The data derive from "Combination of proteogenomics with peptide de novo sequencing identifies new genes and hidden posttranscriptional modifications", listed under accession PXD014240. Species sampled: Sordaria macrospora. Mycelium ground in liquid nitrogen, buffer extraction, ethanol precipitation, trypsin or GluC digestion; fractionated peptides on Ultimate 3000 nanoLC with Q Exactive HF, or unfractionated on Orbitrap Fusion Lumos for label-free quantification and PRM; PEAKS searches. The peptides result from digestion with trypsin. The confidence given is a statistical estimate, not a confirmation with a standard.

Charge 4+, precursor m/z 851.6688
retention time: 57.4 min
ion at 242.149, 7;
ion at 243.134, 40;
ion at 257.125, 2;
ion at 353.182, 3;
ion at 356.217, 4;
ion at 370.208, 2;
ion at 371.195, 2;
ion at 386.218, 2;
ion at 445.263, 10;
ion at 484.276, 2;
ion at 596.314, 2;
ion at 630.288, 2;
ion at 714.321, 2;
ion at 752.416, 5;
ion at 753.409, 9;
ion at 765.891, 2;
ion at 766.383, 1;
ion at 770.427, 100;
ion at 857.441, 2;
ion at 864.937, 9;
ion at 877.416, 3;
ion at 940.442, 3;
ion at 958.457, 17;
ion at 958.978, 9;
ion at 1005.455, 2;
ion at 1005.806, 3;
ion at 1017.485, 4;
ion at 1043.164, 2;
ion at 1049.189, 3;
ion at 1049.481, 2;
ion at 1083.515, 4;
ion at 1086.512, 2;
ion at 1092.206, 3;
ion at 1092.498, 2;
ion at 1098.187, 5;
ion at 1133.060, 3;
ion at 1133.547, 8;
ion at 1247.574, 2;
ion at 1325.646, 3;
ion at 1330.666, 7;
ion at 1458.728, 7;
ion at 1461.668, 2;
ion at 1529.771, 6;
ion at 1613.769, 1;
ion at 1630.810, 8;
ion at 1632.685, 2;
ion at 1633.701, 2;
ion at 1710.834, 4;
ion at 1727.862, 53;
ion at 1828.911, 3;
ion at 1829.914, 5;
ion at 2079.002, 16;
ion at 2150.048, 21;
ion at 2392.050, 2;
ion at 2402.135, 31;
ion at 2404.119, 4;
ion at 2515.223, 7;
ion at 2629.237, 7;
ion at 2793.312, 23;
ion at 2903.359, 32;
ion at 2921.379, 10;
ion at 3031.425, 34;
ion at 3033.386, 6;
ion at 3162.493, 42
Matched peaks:
445.263,y(3) +NRR
770.427,y(6) +PLD
1330.666,y(12)
1458.728,y(13) +Q
1529.771,y(14) +A
1630.810,y(15) +T
1727.862,y(16) +P
1828.911,y(17) +T
2079.002,y(19) +YS
2150.048,y(20) +A
2402.135,y(22) +HD
2515.223,y(23) +L
2629.237,y(24) +N
243.134,b(2) +IE
356.217,b(3) +L
484.276,b(4) +Q
1325.646,b(11)
752.416,y(6)-H2O
1613.769,y(15)-NH3
1710.834,y(16)-NH3
2903.359,y(26)-NH3
3031.425,y(27)-NH3
242.149,int LQ
257.125,int QQ
353.182,int ELQ-H2O
370.208,int LQQ
371.195,int ELQ
596.314,int PLDNR
1829.914,y(17) iso1
Peptide: IELQQYNLHDAYSTPTAQGSSITDPLDNRR (0.99)
Modifications: none | Chemical formula: C145H227N43O52 | Monoisotopic mass: 3402.6440 Da | Precursor mass error: +0.6 ppm | Matched intensity: 68% | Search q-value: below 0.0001 | Neutral mass: 3402.646 Da